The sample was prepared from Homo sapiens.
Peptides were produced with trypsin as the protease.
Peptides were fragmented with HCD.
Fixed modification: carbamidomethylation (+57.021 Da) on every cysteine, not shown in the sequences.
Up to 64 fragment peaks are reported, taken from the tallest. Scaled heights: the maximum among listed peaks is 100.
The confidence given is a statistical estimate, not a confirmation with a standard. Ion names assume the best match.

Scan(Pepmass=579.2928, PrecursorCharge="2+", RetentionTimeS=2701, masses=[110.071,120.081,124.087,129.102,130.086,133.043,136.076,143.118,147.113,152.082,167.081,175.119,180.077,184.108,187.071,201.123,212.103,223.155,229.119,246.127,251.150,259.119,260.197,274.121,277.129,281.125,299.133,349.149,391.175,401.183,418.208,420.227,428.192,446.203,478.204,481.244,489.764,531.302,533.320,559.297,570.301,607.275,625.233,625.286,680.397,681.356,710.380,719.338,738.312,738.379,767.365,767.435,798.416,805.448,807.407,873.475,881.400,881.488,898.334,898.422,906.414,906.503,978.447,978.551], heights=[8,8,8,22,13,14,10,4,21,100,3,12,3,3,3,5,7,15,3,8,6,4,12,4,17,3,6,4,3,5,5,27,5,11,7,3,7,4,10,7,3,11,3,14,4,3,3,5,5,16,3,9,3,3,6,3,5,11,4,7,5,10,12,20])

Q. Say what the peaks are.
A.
| m/z | ion |
|---|---|
| 110.071 | immonium H |
| 120.081 | immonium F |
| 129.102 | y_1-H2O |
| 130.086 | y_1-NH3 |
| 133.043 | immonium C(cam) |
| 147.113 | y_1 |
| 152.082 | a_1 |
| 180.077 | b_1 |
| 184.108 | internal PN-CO |
| 212.103 | internal PN |
| 246.127 | internal IC-CO |
| 259.119 | b_2-H2O |
| 260.197 | y_2 |
| 274.121 | internal IC |
| 277.129 | b_2 |
| 281.125 | internal PNS-H2O |
| 299.133 | internal PNS |
| 349.149 | internal NSF |
| 391.175 | b_3 |
| 420.227 | y_3 |
| 446.203 | internal PNSF |
| 478.204 | b_4 |
| 481.244 | y_8-NH3++ |

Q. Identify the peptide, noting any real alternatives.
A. [Acetyl]-HPNSFICLK (very strong, 99%)

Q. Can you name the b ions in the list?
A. b1, b2, b3 and b4.

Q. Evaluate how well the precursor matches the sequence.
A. The m/z should be 579.2922 in theory, so the error is +1.0 ppm.

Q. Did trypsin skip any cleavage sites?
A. Missed cleavages: none.